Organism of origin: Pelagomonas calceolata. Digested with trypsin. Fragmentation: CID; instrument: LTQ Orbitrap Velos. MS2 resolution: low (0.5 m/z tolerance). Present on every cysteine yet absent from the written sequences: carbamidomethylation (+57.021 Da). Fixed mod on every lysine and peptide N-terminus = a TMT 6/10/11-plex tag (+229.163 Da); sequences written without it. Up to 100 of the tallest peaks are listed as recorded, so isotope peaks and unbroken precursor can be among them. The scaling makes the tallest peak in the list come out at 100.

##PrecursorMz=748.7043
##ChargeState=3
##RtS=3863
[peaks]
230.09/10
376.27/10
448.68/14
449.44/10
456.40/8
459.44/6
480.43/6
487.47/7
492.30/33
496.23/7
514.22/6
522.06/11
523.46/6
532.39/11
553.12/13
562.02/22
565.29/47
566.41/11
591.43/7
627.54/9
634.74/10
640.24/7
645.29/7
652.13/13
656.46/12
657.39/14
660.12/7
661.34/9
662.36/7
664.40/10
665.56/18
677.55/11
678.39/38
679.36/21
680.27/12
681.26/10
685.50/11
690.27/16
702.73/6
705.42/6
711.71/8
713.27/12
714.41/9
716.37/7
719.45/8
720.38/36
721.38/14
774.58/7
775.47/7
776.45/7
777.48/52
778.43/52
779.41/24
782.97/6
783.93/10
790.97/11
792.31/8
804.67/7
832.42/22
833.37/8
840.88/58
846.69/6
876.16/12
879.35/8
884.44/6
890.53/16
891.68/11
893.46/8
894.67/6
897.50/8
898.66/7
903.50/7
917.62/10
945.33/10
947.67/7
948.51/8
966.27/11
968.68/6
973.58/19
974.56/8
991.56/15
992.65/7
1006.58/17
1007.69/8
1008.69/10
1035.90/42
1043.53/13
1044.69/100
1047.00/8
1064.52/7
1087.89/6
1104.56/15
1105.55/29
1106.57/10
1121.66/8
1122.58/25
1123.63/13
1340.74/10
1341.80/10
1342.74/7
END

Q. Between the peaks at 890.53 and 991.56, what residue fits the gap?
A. A gap of 101.03 fits threonine (T), residue mass 101.05.

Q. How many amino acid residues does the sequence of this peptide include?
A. Length: 17 residues.

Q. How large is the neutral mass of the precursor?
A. In daltons, 2243.091, from (m/z − 1.00728) × 3.

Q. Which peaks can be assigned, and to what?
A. 448.68 y7^2, 562.02 b8^2 or y9^2, 565.29 b3, 566.41 b3 iso1, 591.43 y4, 627.54 y10^2, 678.39 y5 or b4, 777.48 b5, 783.93 y13^2 or b12^2, 840.88 y14^2, 879.35 y7-NH3, 890.53 b6, 891.68 b6 iso1, 948.51 b15-H2O^2, 973.58 b7-H2O, 974.56 b7-H2O iso1, 991.56 b7, 992.65 b7 iso1, 1035.90 b16^2, 1104.56 y9-H2O or b8-H2O, 1122.58 b8 or y9

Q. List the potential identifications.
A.
1) GYDIVLTMPESMSMERR: very high, 99%